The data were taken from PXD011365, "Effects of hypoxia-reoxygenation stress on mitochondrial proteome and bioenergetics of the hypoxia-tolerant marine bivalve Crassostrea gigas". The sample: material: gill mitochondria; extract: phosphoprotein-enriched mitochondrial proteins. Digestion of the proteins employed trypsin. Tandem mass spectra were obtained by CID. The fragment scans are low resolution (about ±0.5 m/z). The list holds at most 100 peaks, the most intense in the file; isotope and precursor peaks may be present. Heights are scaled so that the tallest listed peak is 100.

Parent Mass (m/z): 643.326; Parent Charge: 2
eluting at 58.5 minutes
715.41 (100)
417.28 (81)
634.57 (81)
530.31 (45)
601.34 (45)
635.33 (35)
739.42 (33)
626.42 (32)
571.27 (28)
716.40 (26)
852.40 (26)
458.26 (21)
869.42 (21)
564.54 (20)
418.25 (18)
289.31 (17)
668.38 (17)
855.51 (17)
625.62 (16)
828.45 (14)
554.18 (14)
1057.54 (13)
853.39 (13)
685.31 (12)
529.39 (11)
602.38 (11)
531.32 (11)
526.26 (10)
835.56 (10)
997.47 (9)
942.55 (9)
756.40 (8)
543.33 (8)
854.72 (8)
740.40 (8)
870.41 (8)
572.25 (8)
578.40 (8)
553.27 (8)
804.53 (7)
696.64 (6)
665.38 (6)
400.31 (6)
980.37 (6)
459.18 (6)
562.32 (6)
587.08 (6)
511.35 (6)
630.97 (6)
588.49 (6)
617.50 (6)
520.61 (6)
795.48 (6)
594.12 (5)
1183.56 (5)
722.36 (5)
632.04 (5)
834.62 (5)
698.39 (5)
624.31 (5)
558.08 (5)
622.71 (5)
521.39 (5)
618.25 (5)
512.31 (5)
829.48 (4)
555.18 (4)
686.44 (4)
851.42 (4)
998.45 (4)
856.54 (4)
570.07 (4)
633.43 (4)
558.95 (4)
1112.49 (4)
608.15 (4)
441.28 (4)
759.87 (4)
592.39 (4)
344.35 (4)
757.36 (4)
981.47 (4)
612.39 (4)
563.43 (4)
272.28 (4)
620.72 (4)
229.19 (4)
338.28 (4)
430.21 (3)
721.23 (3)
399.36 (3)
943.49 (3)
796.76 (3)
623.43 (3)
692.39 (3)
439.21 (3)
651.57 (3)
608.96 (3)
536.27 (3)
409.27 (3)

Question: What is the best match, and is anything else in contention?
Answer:
1. IDDNLNAIQNR 0.99

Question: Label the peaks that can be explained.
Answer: 229.19 (b2), 289.31 (y2), 417.28 (y3), 418.25 (y3 isotope), 430.21 (a4), 458.26 (b4), 459.18 (b4 isotope), 529.39 (y9(2+)), 530.31 (y4), 531.32 (y4 isotope), 553.27 (b5-H2O), 554.18 (b5-NH3), 555.18 (b5-NH3 isotope), 571.27 (b5), 572.25 (b5 isotope), 601.34 (y5), 602.38 (y5 isotope), 634.57 (prec-H2O(2+)), 668.38 (b6-NH3), 685.31 (b6), 686.44 (b6 isotope), 698.39 (y6-NH3), 715.41 (y6), 716.40 (y6 isotope), 756.40 (b7), 757.36 (b7 isotope), 828.45 (y7), 829.48 (y7 isotope), 851.42 (b8-H2O), 852.40 (b8-NH3), 853.39 (b8-NH3 isotope), 869.42 (b8), 870.41 (b8 isotope), 942.55 (y8), 943.49 (y8 isotope), 997.47 (b9), 998.45 (b9 isotope), 1057.54 (y9)

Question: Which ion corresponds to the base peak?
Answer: Ion y6 is the peak at m/z 715.41: the last 6 residues (NAIQNR), charge 1+.

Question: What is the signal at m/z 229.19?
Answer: The peak at m/z 229.19 comes from b2, that is, the first 2 residues (ID), charge 1+.

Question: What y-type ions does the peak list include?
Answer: y2, y3, y4, y5, y6, y7, y8 and y9.

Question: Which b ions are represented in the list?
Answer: b2, b4, b5, b6, b7, b8 and b9.